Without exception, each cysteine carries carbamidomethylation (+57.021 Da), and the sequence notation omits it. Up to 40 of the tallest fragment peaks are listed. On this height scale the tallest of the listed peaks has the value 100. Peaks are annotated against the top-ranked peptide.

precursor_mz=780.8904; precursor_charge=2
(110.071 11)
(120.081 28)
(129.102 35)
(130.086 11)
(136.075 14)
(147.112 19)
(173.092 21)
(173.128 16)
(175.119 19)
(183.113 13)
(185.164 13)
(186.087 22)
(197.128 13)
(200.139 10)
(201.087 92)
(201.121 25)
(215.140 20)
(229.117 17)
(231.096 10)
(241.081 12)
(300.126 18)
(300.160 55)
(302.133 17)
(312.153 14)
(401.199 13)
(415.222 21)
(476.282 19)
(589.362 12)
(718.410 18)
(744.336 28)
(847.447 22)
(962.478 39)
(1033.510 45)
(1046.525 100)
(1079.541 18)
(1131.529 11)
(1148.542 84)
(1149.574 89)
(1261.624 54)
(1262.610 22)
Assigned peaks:
mz,ion
175.119,y1
476.282,y4
589.362,y5
718.410,y6
847.447,y7
962.478,y8
1033.510,y9
1148.542,y10
1261.624,y11
201.087,b2
415.222,y7-H2O^2+
173.092,a2
173.128,internal TV-CO
183.113,internal TV-H2O
197.128,internal IT-H2O
201.121,internal TV
215.140,internal IT
229.117,internal EV
Shortlist: {"AEVLDADEEITTVR": "99%"}
Mods: none
Matched intensity: 49%
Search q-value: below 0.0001

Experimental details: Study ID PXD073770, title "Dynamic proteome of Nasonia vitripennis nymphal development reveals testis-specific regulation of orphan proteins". This one is from Nasonia vitripennis. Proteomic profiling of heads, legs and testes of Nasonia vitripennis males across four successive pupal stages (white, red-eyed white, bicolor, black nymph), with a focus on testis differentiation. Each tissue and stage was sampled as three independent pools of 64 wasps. Enzymatic digestion was performed using trypsin. The instrument used was Q Exactive HF.